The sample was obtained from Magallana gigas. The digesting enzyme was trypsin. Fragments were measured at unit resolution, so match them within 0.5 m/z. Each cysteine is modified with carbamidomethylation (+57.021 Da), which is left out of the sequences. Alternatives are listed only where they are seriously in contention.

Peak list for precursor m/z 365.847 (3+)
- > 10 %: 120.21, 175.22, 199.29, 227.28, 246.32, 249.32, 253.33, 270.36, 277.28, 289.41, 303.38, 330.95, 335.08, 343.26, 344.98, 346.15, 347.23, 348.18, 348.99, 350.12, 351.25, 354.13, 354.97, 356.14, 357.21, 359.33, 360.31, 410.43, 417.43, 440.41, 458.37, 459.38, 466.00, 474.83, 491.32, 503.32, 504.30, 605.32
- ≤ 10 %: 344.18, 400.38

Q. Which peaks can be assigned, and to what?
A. y1+ +R 175.22, y3+ +NA 360.31, y4+ +M 491.32, y7++ +KEA 410.43, y8++ +E 474.83, b2+ +FE 277.28, b5+ +KEA 605.32, b5++ 303.38, y3-NH3+ 343.26, a2+ 249.32, y2+ or y4++ 246.32, F immonium 120.21

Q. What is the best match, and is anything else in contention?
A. {"FEKEAMNAR": "99%"}

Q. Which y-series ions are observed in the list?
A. y1, y3, y4, y7 and y8.

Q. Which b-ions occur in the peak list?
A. b2 and b5.

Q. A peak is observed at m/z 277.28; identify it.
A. The peak at m/z 277.28 comes from b2+, that is, the first 2 residues (FE), charge 1+.

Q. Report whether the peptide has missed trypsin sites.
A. The count is 1, after K3.